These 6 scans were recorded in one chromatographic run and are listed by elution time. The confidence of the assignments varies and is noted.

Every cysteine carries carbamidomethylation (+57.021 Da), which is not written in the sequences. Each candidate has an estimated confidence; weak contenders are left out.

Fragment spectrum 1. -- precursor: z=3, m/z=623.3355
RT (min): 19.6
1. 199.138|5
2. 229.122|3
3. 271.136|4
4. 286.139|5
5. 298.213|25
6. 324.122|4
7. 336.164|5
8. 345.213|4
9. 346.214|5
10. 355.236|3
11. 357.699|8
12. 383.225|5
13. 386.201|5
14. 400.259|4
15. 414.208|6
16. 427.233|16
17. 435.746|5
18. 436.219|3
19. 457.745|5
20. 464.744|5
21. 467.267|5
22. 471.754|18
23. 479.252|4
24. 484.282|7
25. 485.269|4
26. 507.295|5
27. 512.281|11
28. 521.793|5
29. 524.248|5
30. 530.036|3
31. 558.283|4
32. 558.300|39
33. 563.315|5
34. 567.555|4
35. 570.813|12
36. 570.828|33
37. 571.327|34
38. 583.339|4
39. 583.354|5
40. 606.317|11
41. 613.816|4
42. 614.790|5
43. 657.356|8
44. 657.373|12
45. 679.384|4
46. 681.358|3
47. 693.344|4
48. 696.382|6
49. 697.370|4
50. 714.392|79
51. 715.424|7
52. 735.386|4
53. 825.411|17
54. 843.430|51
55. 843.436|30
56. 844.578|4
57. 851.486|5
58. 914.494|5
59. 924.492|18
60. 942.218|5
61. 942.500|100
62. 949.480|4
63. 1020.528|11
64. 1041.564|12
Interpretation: none found
Precursor neutral mass: 1866.985 Da

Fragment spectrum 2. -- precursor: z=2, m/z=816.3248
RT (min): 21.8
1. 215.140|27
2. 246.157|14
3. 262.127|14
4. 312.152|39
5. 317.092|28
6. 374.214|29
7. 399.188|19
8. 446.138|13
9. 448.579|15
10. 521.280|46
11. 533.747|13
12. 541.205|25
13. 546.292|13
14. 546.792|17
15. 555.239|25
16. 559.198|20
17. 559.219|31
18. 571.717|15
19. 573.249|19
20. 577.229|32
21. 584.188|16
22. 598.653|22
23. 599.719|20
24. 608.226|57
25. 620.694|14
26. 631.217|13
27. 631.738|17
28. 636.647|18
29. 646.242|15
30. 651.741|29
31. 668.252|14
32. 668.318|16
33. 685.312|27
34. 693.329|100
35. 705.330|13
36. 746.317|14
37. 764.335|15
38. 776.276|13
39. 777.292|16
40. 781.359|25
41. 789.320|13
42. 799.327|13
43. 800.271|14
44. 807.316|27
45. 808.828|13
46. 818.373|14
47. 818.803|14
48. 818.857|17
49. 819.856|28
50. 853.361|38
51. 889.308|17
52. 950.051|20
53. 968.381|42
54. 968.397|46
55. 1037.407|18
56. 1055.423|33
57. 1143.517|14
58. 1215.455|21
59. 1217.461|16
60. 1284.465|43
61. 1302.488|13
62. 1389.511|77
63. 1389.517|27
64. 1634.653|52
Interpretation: unassigned
Precursor neutral mass: 1630.635 Da

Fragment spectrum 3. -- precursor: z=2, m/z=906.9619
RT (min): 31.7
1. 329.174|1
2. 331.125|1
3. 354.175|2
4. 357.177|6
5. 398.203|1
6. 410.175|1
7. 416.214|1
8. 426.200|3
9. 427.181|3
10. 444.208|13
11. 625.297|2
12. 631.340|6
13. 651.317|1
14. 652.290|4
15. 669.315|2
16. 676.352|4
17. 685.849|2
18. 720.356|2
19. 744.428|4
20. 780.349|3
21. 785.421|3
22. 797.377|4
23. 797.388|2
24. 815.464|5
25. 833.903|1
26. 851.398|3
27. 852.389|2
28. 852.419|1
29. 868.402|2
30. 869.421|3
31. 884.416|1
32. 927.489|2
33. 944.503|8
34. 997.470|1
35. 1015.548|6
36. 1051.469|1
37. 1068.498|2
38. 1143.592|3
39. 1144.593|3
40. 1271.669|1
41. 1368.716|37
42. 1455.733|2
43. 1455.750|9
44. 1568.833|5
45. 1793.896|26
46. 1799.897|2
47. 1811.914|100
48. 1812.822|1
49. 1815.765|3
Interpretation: not identified
Precursor neutral mass: 1811.909 Da
Several fragments fit a peptide of similar m/z: QDISPQQAEALNEQLK (2+, m/z 906.46): b3 357.177, b4 444.208, y5 631.340, y6 744.428, b7 797.377, y7 815.464, y8 944.503, y9 1015.548, b10 1068.498, y12 1368.716, y13 1455.750, y14 1568.833

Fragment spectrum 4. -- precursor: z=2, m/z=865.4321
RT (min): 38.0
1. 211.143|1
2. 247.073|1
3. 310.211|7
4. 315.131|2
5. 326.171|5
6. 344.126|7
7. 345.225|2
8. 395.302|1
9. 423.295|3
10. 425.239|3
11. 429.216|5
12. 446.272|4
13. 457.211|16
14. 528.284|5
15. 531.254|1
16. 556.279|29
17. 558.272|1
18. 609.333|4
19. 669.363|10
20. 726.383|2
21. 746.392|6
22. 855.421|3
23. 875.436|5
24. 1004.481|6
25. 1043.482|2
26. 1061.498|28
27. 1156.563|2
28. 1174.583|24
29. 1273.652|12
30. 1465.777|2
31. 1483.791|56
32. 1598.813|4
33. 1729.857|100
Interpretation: no reliable match
Precursor neutral mass: 1728.850 Da

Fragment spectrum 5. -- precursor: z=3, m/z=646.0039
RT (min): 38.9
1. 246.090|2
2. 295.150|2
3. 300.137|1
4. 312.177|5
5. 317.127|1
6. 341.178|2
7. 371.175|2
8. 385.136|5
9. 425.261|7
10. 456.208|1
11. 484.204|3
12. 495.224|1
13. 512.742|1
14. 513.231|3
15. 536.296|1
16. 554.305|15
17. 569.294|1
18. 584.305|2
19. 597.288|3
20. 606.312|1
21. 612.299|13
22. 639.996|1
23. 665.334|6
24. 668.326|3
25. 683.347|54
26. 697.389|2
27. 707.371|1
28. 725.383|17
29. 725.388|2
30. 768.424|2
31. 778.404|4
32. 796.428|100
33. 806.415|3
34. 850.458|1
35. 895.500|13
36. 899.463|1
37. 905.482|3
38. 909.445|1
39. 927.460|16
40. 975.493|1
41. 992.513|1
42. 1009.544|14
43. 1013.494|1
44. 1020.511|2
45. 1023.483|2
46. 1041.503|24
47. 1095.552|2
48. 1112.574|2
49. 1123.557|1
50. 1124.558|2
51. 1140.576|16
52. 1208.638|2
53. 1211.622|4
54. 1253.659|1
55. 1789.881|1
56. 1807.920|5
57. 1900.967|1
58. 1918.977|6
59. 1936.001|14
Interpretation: KPDGDVLAMNVIEEIHR (0.99)
Intensity explained: 89%
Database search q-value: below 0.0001
Protein match: Fructose-1,6-bisphosphate aldolase (CCNA_03360, A0A0H3CBD8)
Precursor neutral mass: 1934.990 Da
Annotation:
312.177: y2
425.261: y3
554.305: y4
683.347: y5
895.500: y7
1009.544: y8
1211.622: y10
606.312: y10²⁺
341.178: b3
513.231: b5
612.299: b6
725.383: b7
796.428: b8
927.460: b9
1041.503: b10
1140.576: b11
1253.659: b12
295.150: y2-NH3
536.296: y4-H2O
665.334: y5-H2O
992.513: y8-NH3
1789.881: y16-H2O
495.224: b5-H2O
707.371: b7-H2O
778.404: b8-H2O
909.445: b9-H2O
512.742: b10-NH3²⁺
584.305: a6
697.389: a7
768.424: a8
899.463: a9
1112.574: a11
639.996: p-H2O³⁺
1936.001: p
246.090: internal-MN
317.127: internal-AMN
385.136: internal-PDGD
484.204: internal-PDGDV
597.288: internal-PDGDVL

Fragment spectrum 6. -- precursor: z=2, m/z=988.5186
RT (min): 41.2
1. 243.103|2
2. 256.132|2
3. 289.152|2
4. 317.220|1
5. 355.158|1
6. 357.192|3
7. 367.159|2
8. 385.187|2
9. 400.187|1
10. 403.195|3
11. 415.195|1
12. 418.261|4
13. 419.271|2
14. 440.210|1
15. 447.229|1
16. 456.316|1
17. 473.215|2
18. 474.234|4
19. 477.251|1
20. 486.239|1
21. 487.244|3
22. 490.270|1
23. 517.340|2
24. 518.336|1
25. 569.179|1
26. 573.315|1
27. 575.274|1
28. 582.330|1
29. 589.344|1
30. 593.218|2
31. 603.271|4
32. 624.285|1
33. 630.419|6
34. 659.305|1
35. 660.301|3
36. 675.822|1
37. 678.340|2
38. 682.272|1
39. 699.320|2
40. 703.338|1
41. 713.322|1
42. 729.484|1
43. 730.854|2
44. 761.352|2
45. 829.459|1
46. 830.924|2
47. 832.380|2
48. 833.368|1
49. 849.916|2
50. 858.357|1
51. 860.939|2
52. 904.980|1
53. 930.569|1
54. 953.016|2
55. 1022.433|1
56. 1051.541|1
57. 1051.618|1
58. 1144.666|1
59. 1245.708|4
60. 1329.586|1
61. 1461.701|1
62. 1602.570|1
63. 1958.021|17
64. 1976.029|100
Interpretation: no reliable match
Precursor neutral mass: 1975.023 Da

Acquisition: In terms of species, the sample is from Caulobacter vibrioides NA1000. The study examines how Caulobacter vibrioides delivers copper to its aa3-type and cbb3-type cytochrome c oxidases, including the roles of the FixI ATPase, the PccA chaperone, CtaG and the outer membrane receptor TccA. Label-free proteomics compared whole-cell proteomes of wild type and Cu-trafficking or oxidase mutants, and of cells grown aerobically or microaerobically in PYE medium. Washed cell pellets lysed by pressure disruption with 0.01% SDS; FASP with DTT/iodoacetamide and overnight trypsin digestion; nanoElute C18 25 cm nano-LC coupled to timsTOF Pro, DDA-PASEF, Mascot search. Recorded for this sample: strain: NA1000; material: whole cells. Protein digestion was performed with trypsin. MS instrument: timsTOF Pro.